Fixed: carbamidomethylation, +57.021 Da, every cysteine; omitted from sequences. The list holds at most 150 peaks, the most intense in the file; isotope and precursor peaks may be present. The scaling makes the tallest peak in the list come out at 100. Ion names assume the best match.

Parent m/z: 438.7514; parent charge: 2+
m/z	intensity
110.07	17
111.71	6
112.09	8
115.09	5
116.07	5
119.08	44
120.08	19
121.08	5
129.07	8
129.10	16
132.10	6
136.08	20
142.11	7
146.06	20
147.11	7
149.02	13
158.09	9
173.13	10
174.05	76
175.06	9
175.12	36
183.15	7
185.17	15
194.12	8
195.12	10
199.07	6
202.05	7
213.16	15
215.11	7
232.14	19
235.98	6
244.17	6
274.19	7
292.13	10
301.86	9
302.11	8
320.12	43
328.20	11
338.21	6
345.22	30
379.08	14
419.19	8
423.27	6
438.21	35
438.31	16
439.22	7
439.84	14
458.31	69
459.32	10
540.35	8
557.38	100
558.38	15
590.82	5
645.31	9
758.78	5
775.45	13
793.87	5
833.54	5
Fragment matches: {"557.38": "y5", "458.31": "y4", "320.12": "b2", "175.12": "y1", "345.22": "y3", "232.14": "y2", "213.16": "VL internal", "558.38": "y5 isotope", "185.17": "VL-CO internal", "775.45": "y6", "328.20": "y3-NH3", "292.13": "a2", "459.32": "y4 isotope", "158.09": "y1-NH3", "302.11": "b2-H2O", "419.19": "b3", "112.09": "imm R-NH3", "540.35": "y5-NH3", "215.11": "y2-NH3"}
Best hit: TW[Dioxidation]VLLGR
Confidence in the match: 0.90
Modifications: dioxidation on W2
Molecular formula: C40H65N11O11
Calculated monoisotopic mass: 875.4865 Da
Share of listed intensity explained: 47%
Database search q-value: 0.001
Observed mass: 875.488 Da

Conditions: Proteolytic enzyme: trypsin. Peptides were fragmented with HCD and the spectra were recorded on Q Exactive.